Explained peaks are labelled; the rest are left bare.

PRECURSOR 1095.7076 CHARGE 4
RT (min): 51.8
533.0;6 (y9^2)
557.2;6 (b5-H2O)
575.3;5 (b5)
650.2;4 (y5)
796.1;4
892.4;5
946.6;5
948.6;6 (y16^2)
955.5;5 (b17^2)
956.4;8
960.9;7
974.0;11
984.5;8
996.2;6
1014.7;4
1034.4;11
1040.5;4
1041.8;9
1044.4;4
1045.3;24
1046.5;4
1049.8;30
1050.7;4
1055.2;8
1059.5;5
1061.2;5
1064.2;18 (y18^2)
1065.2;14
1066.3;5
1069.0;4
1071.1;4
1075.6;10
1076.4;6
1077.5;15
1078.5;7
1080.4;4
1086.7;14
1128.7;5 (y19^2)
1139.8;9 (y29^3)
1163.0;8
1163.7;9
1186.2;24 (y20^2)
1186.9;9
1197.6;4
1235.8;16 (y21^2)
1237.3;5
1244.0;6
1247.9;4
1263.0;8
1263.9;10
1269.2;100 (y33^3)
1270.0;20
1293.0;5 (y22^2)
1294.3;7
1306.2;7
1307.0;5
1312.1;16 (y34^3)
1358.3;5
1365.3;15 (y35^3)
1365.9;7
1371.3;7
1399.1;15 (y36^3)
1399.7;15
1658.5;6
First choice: ALTC(cam)EPGYALKDGEC(cam)EDVDEC(cam)AM(ox)GTHTC(cam)QPGFLC(cam)QNTK at M+1 [probable, 85%]
Molecular formula: C178H276N50O67S6
Share of listed intensity explained: 40%
Cleavages seen: 13 of 37
Protein: Fibulin-2 (FBLN2, P98095)
Residues whose order the peaks leave open: A1-L2, P6-A9, L10-E16, C21-A22, M23-Q29, P30-L33, C34-K38

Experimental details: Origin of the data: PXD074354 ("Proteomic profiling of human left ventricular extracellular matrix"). The sample originates from Homo sapiens. The sample: material: decellularized left ventricular extracellular matrix (pooled). Digested with trypsin. MS/MS on LTQ Orbitrap, fragmentation by CID. Expect fragment mass errors of up to 0.5 m/z.